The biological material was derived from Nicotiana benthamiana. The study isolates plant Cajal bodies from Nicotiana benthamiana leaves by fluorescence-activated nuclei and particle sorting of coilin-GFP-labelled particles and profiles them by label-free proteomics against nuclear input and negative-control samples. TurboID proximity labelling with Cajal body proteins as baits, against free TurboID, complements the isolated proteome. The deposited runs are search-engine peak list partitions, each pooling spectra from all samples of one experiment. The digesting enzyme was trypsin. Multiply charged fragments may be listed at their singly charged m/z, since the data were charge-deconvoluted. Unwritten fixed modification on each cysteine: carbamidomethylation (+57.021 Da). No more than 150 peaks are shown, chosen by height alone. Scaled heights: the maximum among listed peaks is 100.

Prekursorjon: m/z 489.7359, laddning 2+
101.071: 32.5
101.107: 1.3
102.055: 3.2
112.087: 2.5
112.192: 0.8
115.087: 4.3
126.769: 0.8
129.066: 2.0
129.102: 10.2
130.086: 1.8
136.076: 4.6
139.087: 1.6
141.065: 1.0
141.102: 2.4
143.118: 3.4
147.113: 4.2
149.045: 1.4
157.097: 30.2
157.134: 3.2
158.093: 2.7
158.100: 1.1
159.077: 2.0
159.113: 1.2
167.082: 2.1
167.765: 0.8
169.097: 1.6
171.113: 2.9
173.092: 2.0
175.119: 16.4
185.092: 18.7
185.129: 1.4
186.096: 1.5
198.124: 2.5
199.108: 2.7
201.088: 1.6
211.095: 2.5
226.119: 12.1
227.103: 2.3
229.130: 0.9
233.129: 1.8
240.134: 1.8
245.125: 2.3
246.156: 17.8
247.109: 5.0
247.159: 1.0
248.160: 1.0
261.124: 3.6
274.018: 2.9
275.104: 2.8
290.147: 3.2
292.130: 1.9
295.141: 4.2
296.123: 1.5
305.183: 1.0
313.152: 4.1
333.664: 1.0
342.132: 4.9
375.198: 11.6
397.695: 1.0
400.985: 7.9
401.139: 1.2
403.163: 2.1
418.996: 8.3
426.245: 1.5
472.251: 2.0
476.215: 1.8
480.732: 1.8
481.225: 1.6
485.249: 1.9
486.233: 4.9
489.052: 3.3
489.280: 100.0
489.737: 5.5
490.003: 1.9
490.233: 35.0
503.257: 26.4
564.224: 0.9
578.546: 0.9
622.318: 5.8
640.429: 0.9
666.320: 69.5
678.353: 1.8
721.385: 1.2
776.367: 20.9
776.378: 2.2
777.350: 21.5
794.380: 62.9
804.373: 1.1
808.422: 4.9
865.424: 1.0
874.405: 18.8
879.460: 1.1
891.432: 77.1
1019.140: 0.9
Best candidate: SPQYQEAR - almost certain, 99%
PTMs: none
Elemental formula: C41H63N13O15
Monoisotopic mass: 977.4567 Da
Explained intensity: 64%
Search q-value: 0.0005
Neutral mass: 977.457 Da
Assigned peaks:
  175.12 y1
  246.16 y2
  375.20 y3
  503.26 y4
  666.32 y5
  333.66 y5 2+
  794.38 y6
  397.70 y6 2+
  891.43 y7
  185.09 b2
  313.15 b3
  476.22 b4
  158.09 y1-NH3
  229.13 y2-NH3
  485.25 y4-H2O
  486.23 y4-NH3
  776.37 y6-H2O
  777.35 y6-NH3
  874.41 y7-NH3
  167.08 b2-H2O
  295.14 b3-H2O
  296.12 b3-NH3
  157.10 a2
  480.73 precursor-H2O 2+
  481.23 precursor-NH3 2+
  489.74 precursor 2+
  173.09 EA-CO internal
  198.12 PQ-CO internal
  201.09 EA internal
  226.12 PQ internal
  292.13 QY internal
  101.07 immonium Q
  102.06 immonium E
  112.09 immonium R-NH3
  136.08 immonium Y
  158.10 a2 13C
  186.10 b2 13C
  247.16 y2 13C